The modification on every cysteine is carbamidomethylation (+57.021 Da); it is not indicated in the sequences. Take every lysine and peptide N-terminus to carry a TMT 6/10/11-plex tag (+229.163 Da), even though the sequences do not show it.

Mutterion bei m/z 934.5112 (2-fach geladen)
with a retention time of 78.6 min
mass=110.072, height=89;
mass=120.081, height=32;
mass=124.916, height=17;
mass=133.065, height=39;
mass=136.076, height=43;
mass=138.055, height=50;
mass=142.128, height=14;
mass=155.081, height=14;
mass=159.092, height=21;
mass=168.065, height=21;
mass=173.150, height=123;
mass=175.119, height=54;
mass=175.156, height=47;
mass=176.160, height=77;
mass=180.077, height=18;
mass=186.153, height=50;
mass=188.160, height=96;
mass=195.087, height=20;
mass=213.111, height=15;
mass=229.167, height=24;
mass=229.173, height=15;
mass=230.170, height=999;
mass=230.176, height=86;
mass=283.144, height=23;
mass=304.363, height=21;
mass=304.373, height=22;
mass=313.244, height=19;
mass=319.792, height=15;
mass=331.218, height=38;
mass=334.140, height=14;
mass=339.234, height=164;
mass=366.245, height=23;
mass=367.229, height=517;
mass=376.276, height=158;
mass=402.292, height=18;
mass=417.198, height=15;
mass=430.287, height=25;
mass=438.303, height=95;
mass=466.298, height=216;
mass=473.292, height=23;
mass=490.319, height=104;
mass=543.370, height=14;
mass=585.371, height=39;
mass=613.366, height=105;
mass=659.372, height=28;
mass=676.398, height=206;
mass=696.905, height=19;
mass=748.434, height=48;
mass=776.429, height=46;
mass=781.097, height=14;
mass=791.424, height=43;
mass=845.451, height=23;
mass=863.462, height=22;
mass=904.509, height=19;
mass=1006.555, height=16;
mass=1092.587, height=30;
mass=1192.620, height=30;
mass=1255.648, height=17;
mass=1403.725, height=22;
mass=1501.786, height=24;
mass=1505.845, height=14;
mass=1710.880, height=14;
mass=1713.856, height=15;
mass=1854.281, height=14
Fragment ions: 376.276 (y1 +K), 490.319 (y2 +N), 676.398 (y3 +W), 791.424 (y4 +D), 904.509 (y5 +I), 1092.587 (y7 +ST), 1255.648 (y8 +Y), 1501.786 (y10 +VF), 367.229 (b1 +H), 466.298 (b2 +V), 613.366 (b3 +F), 776.429 (b4 +Y), 863.462 (b5 +S), 1192.620 (b8 +TID), 473.292 (y2-NH3), 659.372 (y3-NH3), 845.451 (b5-H2O), 339.234 (a1), 438.303 (a2), 585.371 (a3), 748.434 (a4), 417.198 (internal STID), 110.072 (immonium H), 120.081 (immonium F), 136.076 (immonium Y), 159.092 (immonium W), 230.170 (tag ion)
Match: HVFYSTIDWNK
Match confidence: high
Runners-up: none in contention
Molecular formula: C83[13C]8H132N18[15N]2O22
Precursor mass error: +2.4 ppm
Explained intensity: 73%
Bond coverage: 10 of 10
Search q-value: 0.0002
Source protein: Ribosomal protein S6 kinase alpha-1 (RPS6KA1, Q15418)
Protein positions: 318-328
Protein's organism: Homo sapiens
Measured neutral mass: 1867.008 Da
Residues the ladder does not order: none

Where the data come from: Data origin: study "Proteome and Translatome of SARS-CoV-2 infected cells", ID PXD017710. The sample was sourced from Homo sapiens. Sample conditions: run type: fraction series; material: cells; fraction: 7. Cleaved with trypsin. Measured on Q Exactive HF (HCD).